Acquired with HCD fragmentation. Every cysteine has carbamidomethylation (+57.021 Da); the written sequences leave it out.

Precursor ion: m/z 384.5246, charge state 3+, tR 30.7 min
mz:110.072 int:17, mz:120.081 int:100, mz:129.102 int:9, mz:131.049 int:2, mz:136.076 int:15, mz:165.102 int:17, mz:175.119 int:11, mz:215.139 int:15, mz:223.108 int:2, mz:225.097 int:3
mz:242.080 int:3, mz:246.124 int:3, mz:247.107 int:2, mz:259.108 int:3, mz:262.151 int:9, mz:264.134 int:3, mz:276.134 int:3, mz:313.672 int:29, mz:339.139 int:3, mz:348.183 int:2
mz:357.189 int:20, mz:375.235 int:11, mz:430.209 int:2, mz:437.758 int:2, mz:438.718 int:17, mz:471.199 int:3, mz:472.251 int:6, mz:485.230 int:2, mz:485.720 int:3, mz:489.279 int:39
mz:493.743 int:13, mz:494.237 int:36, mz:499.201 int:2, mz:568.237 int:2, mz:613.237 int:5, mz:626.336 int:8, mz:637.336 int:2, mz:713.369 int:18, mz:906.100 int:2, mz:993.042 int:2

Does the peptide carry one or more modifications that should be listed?
No modifications to list.

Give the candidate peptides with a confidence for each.
FQYSHNLSR, 99%

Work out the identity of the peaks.
110.072: imm. H; 120.081: imm. F; 136.076: imm. Y; 175.119: y1; 225.097: int(SH); 259.108: b2-NH3; 262.151: y2; 276.134: b2; 313.672: y5^2+; 339.139: int(SHN); 348.183: y6-H2O^2+; 357.189: y6^2+; 375.235: y3; 430.209: y7-NH3^2+; 438.718: y7^2+; 472.251: y4-NH3; 489.279: y4; 493.743: y8-H2O^2+; 494.237: y8-NH3^2+; 626.336: y5; 713.369: y6